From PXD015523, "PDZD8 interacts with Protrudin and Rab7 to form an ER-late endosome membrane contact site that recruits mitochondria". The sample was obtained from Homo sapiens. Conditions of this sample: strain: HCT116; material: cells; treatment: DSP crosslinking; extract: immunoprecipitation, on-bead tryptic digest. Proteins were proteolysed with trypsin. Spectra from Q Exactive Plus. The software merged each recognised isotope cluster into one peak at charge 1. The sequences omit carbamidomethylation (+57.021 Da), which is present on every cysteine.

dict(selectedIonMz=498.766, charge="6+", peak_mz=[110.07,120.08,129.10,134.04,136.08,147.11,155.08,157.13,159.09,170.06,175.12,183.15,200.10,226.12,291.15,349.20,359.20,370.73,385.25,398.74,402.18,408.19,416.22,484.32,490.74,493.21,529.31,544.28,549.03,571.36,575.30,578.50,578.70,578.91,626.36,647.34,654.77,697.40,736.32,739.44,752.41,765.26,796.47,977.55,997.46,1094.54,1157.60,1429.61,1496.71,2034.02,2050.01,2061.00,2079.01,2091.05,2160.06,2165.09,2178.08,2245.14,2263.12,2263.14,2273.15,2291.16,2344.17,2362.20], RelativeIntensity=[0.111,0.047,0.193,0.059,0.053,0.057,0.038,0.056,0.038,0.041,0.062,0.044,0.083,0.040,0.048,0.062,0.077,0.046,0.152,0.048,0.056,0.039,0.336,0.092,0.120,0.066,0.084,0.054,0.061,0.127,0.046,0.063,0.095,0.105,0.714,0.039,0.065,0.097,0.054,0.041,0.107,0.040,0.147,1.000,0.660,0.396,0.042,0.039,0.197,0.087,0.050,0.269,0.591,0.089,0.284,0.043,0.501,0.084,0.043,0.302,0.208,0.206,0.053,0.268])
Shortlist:
* VPREPGVHTGSSRPPAPSSHGSLAPLGPSR (strong, 90%)
PTMs: none
Chemical formula: C128H207N43O40
Calculated mass: 2986.5485 Da
Intensity explained: 35%
Cleavages seen: 9 of 29
Measured neutral mass: 2986.552 Da
Residues whose order the peaks leave open: V1-H20, P28-S29
Fragment ions:
110.07,H immonium
175.12,y1
200.10,y4-NH3++
349.20,y7++
359.20,y3
416.22,y4
529.31,y5
626.36,y6
697.40,y7
2034.02,b20
2091.05,b21
2160.06,b22-H2O
2178.08,b22
2273.15,b23-H2O
2291.16,b23
2344.17,b24-H2O
2362.20,b24